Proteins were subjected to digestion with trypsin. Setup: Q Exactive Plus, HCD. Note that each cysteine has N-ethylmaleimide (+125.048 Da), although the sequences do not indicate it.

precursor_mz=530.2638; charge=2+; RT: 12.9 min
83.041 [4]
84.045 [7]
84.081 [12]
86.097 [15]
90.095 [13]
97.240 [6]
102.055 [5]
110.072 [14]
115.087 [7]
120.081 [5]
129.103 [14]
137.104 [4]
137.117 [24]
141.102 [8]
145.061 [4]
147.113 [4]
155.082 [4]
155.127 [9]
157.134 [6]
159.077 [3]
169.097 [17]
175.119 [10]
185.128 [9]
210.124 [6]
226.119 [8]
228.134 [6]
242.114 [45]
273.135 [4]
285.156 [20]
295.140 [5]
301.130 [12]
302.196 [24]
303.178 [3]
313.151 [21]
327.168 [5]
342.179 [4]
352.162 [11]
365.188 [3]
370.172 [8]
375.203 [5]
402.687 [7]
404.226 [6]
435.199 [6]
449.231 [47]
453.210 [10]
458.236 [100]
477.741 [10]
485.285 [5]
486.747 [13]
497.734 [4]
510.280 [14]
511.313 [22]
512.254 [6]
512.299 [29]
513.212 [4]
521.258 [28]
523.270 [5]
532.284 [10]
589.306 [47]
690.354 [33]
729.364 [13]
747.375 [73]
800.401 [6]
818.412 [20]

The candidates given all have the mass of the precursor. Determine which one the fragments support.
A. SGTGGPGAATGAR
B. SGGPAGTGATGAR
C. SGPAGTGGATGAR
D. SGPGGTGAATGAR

C, namely SGPAGTGGATGAR. b and y ions matched to peaks: 6 for A, 9 for B, 14 for C and 8 for D.

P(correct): 99%
Annotation: 175.119 y1; 303.178 y3; 404.226 y4; 532.284 y6; 589.306 y7; 690.354 y8; 747.375 y9; 818.412 y10; 458.236 y11 2+; 486.747 y12 2+; 145.061 b2; 242.114 b3; 313.151 b4; 370.172 b5; 729.364 y9-H2O; 365.188 y9-H2O 2+; 800.401 y10-H2O; 449.231 y11-H2O 2+; 477.741 y12-H2O 2+; 295.140 b4-H2O; 352.162 b5-H2O; 453.210 b6-H2O; 285.156 a4; 342.179 a5; 521.258 parent-H2O 2+; 141.102 int PA-CO; 155.082 int GP; 159.077 int GT; 169.097 int PA; 226.119 int GPA; 327.168 int PAGT